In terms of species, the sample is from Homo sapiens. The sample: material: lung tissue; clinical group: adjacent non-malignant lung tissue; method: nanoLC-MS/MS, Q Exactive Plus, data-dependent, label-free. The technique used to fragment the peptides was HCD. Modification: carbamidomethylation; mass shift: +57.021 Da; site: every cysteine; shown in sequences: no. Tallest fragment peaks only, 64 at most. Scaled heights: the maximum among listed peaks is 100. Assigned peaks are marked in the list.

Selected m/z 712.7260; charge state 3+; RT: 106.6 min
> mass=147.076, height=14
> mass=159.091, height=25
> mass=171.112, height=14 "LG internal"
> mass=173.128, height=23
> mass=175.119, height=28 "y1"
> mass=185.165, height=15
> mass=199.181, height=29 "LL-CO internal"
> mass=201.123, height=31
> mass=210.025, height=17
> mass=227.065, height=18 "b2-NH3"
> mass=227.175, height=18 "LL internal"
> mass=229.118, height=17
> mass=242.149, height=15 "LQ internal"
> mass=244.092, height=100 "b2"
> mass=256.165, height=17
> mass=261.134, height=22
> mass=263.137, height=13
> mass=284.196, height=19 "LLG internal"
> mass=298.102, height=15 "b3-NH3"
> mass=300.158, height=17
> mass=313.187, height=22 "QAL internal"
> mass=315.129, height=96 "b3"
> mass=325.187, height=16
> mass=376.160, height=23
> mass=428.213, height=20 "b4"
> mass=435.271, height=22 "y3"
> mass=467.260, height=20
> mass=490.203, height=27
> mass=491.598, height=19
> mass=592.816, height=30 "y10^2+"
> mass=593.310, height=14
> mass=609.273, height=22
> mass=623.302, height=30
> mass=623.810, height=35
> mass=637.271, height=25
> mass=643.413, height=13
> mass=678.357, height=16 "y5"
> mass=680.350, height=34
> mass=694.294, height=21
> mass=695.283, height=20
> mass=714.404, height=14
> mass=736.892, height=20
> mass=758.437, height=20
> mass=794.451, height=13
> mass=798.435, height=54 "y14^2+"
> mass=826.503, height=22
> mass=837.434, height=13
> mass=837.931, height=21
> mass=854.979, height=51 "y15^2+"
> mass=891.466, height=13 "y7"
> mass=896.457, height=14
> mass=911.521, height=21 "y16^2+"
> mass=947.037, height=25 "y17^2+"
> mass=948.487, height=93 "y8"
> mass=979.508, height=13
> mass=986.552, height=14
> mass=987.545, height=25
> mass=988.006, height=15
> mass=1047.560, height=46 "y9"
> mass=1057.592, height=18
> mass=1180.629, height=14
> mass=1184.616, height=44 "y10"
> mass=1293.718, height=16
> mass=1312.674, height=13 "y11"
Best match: DQALLGILQHVGNVQDFLR 99%
Elemental formula: C95H154N28O28
Calculated monoisotopic mass: 2135.1487 Da
Matched intensity: 51%
Protein match: NudC domain-containing protein 3 (NUDCD3, Q8IVD9)
Location: 10-28
Species: Homo sapiens
Measured neutral mass: 2135.156 Da
Residues the ladder does not order: D1-Q2, G6-L8, N13-V14, Q15-D16, F17-L18